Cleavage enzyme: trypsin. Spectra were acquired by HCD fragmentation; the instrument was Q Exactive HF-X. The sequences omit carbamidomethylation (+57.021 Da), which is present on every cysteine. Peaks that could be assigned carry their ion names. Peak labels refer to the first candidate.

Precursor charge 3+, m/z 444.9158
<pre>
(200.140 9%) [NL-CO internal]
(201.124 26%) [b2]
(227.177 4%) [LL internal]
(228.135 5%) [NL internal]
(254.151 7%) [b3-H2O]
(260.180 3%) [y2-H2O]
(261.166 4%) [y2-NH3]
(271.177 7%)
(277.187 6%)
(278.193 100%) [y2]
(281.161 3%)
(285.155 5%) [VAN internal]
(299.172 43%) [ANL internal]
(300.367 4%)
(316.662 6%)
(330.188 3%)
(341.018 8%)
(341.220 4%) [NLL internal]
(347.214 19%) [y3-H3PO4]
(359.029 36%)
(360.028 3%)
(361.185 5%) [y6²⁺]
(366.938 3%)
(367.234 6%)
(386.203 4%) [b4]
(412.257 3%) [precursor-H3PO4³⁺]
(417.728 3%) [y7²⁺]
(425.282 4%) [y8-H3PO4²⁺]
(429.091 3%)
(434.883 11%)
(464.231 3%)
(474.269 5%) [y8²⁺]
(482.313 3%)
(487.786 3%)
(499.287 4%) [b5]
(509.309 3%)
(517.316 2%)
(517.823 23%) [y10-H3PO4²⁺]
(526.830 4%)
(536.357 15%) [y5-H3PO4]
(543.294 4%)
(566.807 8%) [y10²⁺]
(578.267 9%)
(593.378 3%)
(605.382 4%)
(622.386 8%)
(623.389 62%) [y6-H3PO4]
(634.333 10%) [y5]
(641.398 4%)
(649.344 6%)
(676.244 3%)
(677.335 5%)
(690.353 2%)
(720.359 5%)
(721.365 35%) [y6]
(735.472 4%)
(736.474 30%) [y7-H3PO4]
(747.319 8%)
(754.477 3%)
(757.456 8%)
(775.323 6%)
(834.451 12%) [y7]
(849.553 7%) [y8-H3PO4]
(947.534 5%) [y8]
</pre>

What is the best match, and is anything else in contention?
TVANLLSGK[Label:2H(4)]S[Phospho]PR[Label:13C(6)] (confidence 99%)

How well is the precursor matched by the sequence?
With a calculated m/z of 444.9142, the error comes to +3.6 ppm.

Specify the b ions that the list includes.
b2, b4 and b5.

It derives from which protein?
Treacle protein (TCOF1, Q13428), residues 147 to 158.